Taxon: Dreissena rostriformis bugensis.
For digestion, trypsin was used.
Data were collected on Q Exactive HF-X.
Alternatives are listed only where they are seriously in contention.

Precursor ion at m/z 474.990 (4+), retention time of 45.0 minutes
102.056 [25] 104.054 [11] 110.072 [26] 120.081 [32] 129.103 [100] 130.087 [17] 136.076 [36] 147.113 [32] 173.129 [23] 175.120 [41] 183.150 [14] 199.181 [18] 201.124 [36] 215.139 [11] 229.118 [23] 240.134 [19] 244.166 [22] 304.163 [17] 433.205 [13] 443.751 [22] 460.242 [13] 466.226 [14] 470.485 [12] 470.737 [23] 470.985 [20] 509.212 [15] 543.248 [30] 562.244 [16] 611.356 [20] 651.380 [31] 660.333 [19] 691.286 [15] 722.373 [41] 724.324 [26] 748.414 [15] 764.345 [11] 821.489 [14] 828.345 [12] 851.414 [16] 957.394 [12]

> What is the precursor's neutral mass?
Using (m/z − 1.00728) × 4, the mass is 1895.931 Da.

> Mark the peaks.
175.120 y1 +R, 304.163 y2 +E, 433.205 y3 +E, 562.244 y4 +E, 691.286 y5 +E, 828.345 y6 +H, 957.394 y7 +E, 543.248 y8(2+) +K, 764.345 y12(2+), 240.134 b2-17, 120.081 b2-18(2+), 470.485 precursor-18(4+), 470.737 precursor-17(4+), 102.056 immonium E, 110.072 immonium H, 470.985 precursor-17(4+) iso1

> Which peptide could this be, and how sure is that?
QKIEEAIKEHEEEER (confidence 99%)

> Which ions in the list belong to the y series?
y1, y2, y3, y4, y5, y6, y7, y8 and y12.

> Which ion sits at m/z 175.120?
At m/z 175.120 the ion is y1, which denotes the last residue (R), charge 1+.

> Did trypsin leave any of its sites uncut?
2: after K2 and K8.